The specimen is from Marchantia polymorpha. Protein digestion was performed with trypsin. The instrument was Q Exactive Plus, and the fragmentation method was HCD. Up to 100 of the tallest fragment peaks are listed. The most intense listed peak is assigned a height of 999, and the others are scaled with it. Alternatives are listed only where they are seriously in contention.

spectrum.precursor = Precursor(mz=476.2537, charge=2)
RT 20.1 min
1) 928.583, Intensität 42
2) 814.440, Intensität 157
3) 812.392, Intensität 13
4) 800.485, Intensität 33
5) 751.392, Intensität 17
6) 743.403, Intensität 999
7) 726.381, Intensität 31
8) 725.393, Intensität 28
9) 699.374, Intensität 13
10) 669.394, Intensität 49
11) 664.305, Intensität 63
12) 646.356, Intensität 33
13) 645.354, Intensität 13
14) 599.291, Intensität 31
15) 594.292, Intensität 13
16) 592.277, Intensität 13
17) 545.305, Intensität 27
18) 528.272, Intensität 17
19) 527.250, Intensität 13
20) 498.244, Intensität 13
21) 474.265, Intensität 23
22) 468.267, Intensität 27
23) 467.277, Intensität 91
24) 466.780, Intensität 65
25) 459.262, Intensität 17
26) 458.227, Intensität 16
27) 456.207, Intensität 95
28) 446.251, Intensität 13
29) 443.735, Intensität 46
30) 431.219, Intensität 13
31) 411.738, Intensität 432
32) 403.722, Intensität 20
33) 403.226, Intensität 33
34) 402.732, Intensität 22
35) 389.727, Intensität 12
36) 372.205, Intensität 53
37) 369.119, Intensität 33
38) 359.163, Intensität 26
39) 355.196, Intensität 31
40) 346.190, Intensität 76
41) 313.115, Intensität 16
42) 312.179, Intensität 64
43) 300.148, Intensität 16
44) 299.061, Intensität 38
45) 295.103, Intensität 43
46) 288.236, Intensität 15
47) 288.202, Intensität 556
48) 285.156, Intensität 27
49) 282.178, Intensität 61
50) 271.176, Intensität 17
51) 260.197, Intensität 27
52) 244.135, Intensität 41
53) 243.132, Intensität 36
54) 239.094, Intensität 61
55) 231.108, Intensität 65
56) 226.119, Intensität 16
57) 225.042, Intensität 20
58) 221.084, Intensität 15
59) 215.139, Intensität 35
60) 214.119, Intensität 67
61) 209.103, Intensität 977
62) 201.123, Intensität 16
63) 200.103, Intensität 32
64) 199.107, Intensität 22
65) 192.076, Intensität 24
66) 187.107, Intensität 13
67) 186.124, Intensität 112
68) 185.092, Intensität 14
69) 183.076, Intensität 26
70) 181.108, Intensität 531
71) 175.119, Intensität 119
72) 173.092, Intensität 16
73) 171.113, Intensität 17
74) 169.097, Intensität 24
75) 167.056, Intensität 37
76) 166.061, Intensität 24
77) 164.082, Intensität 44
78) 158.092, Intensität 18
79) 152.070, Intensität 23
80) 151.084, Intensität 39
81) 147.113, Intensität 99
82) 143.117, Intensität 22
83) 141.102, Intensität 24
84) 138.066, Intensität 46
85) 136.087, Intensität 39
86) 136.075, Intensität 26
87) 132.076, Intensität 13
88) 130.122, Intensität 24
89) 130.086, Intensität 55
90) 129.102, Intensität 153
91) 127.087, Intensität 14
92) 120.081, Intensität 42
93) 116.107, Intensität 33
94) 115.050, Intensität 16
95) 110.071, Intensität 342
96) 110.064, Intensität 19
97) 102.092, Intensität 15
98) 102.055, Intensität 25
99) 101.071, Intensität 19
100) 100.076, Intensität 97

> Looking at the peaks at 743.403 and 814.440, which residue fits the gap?
The step is 71.037; alanine (A) has residue mass 71.037 and matches it.

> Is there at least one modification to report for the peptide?
No, none to report.

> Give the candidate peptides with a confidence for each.
HAPTAADLR 0.99

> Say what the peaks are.
- imm. H, 110.071
- AP-CO internal, 141.102
- y1-NH3, 158.092
- AP internal, 169.097
- PT-CO internal, 171.113
- TA internal, 173.092
- y1, 175.119
- a2, 181.108
- PT internal, 199.107
- b2, 209.103
- y2-NH3, 271.176
- y2, 288.202
- y7 2+, 372.205
- y3, 403.226
- PTAAD internal, 456.207
- y4, 474.265
- y5-NH3, 528.272
- y5, 545.305
- y6, 646.356
- b7, 664.305
- y7-H2O, 725.393
- y7-NH3, 726.381
- y7, 743.403
- y8, 814.440

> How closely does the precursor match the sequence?
The calculated value is m/z 476.2540, and the resulting error is -0.6 ppm.

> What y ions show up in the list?
y1, y2, y3, y4, y5, y6, y7 and y8.